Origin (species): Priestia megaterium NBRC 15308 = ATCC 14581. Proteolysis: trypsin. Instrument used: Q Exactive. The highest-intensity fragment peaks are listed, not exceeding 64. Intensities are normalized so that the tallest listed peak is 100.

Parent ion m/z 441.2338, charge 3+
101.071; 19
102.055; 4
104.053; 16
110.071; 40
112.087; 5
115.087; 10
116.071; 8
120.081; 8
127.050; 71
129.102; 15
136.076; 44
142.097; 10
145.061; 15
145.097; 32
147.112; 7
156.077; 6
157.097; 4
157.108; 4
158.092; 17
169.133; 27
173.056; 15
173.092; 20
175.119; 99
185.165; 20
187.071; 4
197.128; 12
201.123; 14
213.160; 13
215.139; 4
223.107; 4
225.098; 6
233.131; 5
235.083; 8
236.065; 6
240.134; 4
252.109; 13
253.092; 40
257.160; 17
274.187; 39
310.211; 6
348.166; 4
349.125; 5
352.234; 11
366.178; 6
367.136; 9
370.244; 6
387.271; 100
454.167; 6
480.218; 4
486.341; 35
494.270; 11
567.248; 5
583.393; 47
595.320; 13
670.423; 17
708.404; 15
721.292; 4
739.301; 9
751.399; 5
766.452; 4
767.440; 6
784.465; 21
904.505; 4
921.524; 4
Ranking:
1. GDIDHNSPVLVR - confident, 99%
Elemental formula: C56H92N18O19 | Mass error: +0.7 ppm | Explained intensity: 63% | Backbone bonds with an ion: 9 of 11 | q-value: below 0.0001 | Source protein: Riboflavin biosynthesis protein RibBA (ribA, A0A0B6AJV5) | Species: Priestia megaterium | Measured neutral mass: 1320.680 Da | Order not fixed by the main ion series: G1-D2, I3-D4
Labelled peaks:
- immonium H, 110.071
- immonium R-NH3, 112.087
- a2, 145.061
- y1-H2O, 157.108
- y1-NH3, 158.092
- internal PV-CO, 169.133
- b2, 173.056
- y1, 175.119
- internal VL-CO, 185.165
- internal PV, 197.128
- internal VL, 213.160
- internal DH-CO, 225.098
- internal HN, 252.109
- internal DH, 253.092
- y2-NH3, 257.160
- y2, 274.187
- internal PVL, 310.211
- internal IDH, 366.178
- internal DHN, 367.136
- y3-NH3, 370.244
- y3, 387.271
- internal DHNS, 454.167
- internal IDHN, 480.218
- y4, 486.341
- y5, 583.393
- y6, 670.423
- b7-H2O, 721.292
- b7, 739.301
- y7-H2O, 766.452
- y7-NH3, 767.440
- y7, 784.465
- y8-NH3, 904.505
- y8, 921.524